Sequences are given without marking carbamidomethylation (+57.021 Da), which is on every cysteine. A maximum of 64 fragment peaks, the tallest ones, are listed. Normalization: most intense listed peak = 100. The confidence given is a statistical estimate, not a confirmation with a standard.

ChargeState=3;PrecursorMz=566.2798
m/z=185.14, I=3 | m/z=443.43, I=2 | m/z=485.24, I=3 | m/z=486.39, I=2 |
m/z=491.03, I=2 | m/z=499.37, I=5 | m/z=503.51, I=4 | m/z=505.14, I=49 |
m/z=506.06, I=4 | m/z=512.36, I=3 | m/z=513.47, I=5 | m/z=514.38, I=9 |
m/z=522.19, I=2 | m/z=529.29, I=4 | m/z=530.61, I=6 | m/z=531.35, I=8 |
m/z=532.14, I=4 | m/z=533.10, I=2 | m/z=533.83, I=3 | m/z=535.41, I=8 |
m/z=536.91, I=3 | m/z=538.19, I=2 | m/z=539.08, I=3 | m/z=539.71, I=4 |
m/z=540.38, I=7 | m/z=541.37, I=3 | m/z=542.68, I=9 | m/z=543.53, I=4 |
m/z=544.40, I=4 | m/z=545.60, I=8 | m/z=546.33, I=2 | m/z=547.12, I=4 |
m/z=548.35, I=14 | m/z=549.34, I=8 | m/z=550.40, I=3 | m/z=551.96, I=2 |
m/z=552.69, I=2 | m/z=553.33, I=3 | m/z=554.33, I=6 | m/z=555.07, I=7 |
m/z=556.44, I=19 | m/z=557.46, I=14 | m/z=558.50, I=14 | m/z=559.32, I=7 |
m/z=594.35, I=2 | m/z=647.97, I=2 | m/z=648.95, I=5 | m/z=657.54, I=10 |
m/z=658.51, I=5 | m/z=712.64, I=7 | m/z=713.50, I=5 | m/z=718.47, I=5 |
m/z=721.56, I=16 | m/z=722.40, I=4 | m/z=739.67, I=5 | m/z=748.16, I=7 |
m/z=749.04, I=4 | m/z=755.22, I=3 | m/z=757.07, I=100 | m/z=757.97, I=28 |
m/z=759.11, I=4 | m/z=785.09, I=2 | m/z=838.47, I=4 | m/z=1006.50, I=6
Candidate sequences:
* ALAQQQSALNSAHDDK [0.99]
Modified residues: none
Precursor mass error: -0.0 ppm
Intensity explained: 41%
Bond coverage: 8 of 15
Precursor neutral mass: 1695.818 Da
Identified fragments:
185.14	b2
505.14	y14 3+
512.36	b5
514.38	y4
529.29	y10 2+
542.68	y15 3+
657.54	y12 2+
718.47	b14 2+
721.56	y13 2+
757.07	y14 2+

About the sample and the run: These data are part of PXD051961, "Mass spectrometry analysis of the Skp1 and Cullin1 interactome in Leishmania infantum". Organism: Leishmania infantum. Recorded for this sample: material: promastigote cells; genotype: parental Cas9 T7 (untagged control); treatment: anti-myc pull-down, no bait (control); extract: anti-myc immunoprecipitate, on-bead tryptic digest. Enzymatic digestion was performed using trypsin. Fragmentation was carried out by CID, with LTQ Orbitrap Velos as the instrument. Fragment tolerance: 0.5 m/z.